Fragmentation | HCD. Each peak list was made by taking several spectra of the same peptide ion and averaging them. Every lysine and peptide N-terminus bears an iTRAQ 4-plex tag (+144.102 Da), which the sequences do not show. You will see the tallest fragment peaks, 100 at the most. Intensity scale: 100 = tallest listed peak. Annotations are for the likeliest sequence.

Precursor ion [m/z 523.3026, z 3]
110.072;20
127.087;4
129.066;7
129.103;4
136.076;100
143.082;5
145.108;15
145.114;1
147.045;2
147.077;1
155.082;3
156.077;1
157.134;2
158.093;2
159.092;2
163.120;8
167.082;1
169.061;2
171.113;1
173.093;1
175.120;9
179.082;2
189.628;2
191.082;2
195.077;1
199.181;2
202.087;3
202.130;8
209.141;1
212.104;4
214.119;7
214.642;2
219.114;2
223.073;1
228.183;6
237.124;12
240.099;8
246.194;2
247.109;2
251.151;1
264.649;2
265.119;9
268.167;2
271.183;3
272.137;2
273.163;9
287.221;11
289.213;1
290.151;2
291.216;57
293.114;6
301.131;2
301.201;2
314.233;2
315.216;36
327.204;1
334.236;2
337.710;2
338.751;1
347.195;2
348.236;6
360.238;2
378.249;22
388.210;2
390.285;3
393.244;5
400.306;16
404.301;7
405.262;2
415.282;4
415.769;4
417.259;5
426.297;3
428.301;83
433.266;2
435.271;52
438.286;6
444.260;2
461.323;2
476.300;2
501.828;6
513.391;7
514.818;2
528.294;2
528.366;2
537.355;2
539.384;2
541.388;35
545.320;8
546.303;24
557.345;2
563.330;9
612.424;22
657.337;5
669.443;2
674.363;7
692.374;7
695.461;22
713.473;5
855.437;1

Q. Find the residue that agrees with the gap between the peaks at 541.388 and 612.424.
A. gap=71.036; residue=alanine (A); residue mass=71.037

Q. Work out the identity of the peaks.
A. 291.216 y1, 378.249 y2, 189.628 y2(2+), 435.271 y3, 563.330 y4, 692.374 y5, 855.437 y6, 202.130 b1, 315.216 b2, 428.301 b3, 541.388 b4, 612.424 b5, 713.473 b6, 360.238 y2-H2O, 417.259 y3-H2O, 545.320 y4-H2O, 546.303 y4-NH3, 273.163 y4-H2O(2+), 674.363 y5-H2O, 695.461 b6-H2O, 287.221 a2, 400.306 a3, 513.391 a4, 155.082 int. AT-H2O, 173.093 int. AT, 237.124 int. TY-CO, 247.109 int. TY-H2O, 265.119 int. TY, 293.114 int. YE, 136.076 imm(Y), 145.108 tag ion

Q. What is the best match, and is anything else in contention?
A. GILIATYEQGSK, confident

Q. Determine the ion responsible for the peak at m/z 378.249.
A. The signal at m/z 378.249 is annotated y2: the last 2 residues (SK), charge 1+.